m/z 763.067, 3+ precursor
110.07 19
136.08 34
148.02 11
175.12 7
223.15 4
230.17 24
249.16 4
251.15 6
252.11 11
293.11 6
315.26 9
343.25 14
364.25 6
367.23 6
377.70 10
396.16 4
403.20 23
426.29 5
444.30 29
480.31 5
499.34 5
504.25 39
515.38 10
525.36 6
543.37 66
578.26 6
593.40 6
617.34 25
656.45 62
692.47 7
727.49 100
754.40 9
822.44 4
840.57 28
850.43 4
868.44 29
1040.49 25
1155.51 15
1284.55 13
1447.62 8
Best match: [TMT6plex]-ITVIAIYEDGDGGHLTGNGR
How sure: secure, 99%
Molecular formula: C96[13C]4H160N27[15N]O33
Calculated monoisotopic mass: 2286.1807 Da
Explained intensity: 92%
Bonds covered: 15 of 19
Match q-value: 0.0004
Observed mass: 2286.179 Da
Residues the ladder does not order: G10-D11, G17-G19
Peaks accounted for: b5 at 727.49, b3 at 543.37, b4 at 656.45, y5 at 504.25, Y immonium at 136.08, b2 at 444.30, y9 at 868.44, b6 at 840.57, y6 at 617.34, y11 at 1040.49, tag ion at 230.17, y4 at 403.20, H immonium at 110.07, y12 at 1155.51, b1 at 343.25, y13 at 1284.55, internal GGH at 252.11, y7(2+) at 377.70, a3 at 515.38, a1 at 315.26, y7 at 754.40, y14 at 1447.62, y1 at 175.12, internal YE at 293.11, internal HL at 251.15, b3-H2O at 525.36, y12(2+) at 578.26, b2-H2O at 426.29, internal HL-CO at 223.15, y9-H2O at 850.43

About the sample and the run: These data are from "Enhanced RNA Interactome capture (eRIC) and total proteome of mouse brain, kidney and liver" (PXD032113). Species: Mus musculus. Experimental condition: strain: C57BL/6J; genotype: wild type. The digest was prepared with trypsin. Mass spectrometer used: Orbitrap Fusion Lumos.